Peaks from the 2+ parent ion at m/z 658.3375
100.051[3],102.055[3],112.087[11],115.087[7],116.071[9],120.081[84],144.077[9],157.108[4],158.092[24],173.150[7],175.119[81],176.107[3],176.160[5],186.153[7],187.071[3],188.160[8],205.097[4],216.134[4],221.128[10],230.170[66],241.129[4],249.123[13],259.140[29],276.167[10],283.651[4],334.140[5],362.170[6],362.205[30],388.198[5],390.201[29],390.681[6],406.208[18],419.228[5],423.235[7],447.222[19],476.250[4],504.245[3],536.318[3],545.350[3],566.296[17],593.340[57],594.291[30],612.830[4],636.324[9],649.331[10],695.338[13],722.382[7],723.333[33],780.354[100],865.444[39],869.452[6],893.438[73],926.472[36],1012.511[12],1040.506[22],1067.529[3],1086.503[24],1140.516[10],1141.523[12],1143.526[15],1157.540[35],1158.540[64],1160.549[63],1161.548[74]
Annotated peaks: 102.055 [imm E], 112.087 [imm R-NH3], 120.081 [imm F], 157.108 [y1-H2O], 158.092 [y1-NH3], 175.119 [y1], 187.071 [int(EG)], 205.097 [int(GF)], 221.128 [int(FT-CO)], 230.170 [tag ion], 249.123 [int(FT)], 259.140 [y2-NH3], 276.167 [y2], 334.140 [int(GFE)], 362.205 [a1], 390.201 [b1], 406.208 [y3-NH3], 419.228 [a2], 423.235 [y3], 447.222 [b2], 536.318 [y4], 566.296 [a3], 593.340 [y5], 594.291 [b3], 649.331 [precursor-H2O++], 695.338 [a4], 722.382 [y6], 723.333 [b4], 780.354 [b5], 865.444 [a6], 869.452 [y7], 893.438 [b6], 926.472 [y8], 1012.511 [a7], 1040.506 [b7]
ID: [TMT6plex]-C[Carbamidomethyl]GFEGLFTR (prob. 0.99)
Chemical formula: C56[13C]4H91N14[15N]O16S
Theoretical neutral mass: 1314.6593 Da
Explained intensity: 69%
Bond coverage: 8 of 8
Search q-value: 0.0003
Protein match: E3 SUMO-protein ligase RanBP2 (Ranbp2, A0A8I5YC36)
Position in protein: 1646-1654
Residues whose order the peaks leave open: none

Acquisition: In terms of species, the sample is from Rattus norvegicus. Enzyme used for proteolysis: trypsin. The measurements used Q Exactive as the mass spectrometer and HCD for fragmentation.